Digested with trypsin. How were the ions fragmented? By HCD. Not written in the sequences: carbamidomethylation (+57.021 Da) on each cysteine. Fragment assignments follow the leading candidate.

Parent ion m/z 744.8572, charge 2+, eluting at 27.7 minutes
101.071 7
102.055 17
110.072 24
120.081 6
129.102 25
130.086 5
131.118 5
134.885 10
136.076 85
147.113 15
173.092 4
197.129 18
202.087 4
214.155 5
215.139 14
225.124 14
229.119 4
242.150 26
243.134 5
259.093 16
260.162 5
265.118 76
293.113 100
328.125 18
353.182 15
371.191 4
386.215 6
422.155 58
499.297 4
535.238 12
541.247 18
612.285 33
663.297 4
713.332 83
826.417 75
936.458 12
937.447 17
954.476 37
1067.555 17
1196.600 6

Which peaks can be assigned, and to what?
328.125: y3 +HGD, 541.247: y5 +GR, 612.285: y6 +A, 713.332: y7 +T, 826.417: y8 +I, 954.476: y9 +Q, 1067.555: y10 +L, 1196.600: y11 +E, 293.113: b2 +YE, 422.155: b3 +E, 535.238: b4 +L, 663.297: b5 +Q, 936.458: y9-H2O, 937.447: y9-NH3, 265.118: a2, 173.092: int TA, 197.129: int IT-H2O, 214.155: int LQ-CO, 215.139: int IT, 225.124: int EL-H2O, 242.150: int LQ, 243.134: int EL, 259.093: int EE, 353.182: int ELQ-H2O, 371.191: int ELQ, 386.215: int TAGR, 101.071: immonium Q, 102.055: immonium E, 110.072: immonium H, 136.076: immonium Y

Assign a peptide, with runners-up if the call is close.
{"YEELQITAGRHGD": "99%"}

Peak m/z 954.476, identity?
The peak at m/z 954.476 is assigned to y9, which represents the last 9 residues (QITAGRHGD), charge 1+.

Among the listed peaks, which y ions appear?
y3, y5, y6, y7, y8, y9, y10 and y11.

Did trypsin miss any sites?
Cleavage did not occur after R10; the total is 1.